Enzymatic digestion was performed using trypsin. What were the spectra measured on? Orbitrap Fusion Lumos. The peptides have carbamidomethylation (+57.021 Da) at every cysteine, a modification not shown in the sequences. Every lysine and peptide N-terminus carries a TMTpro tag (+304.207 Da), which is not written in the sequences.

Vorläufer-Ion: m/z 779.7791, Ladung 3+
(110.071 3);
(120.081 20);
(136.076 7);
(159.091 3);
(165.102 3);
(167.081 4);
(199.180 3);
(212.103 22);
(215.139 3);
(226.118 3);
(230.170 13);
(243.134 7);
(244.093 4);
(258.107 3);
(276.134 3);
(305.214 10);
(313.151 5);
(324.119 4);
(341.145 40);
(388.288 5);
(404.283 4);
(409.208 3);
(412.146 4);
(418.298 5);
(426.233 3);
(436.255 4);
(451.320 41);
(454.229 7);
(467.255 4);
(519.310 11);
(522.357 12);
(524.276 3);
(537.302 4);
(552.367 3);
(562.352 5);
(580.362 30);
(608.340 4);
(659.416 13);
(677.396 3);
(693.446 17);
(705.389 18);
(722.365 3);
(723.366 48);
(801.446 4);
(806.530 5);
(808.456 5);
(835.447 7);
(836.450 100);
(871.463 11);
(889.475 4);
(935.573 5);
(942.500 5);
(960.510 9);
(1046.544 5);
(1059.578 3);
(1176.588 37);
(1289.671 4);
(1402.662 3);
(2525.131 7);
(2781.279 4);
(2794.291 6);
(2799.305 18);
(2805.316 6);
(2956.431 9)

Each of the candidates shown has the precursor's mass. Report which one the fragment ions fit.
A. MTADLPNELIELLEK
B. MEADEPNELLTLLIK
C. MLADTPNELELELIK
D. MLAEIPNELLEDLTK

(A)
Compare the matched b and y ions: 12 for A, 2 for B, 6 for C and 3 for D.

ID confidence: 99%
Marked peaks: [(836.450, "b5"), (723.366, "b4"), (451.320, "y1"), (341.145, "int. PNE"), (1176.588, "b8"), (580.362, "y2"), (212.103, "int. PN"), (693.446, "y3"), (305.214, "tag ion"), (454.229, "int. LPNE"), (243.134, "int. EL"), (806.530, "y4"), (562.352, "y2-H2O"), (935.573, "y5"), (808.456, "a5"), (436.255, "b1"), (608.340, "b3"), (1289.671, "b9"), (537.302, "b2"), (244.093, "int. NE"), (215.139, "int. EL-CO")]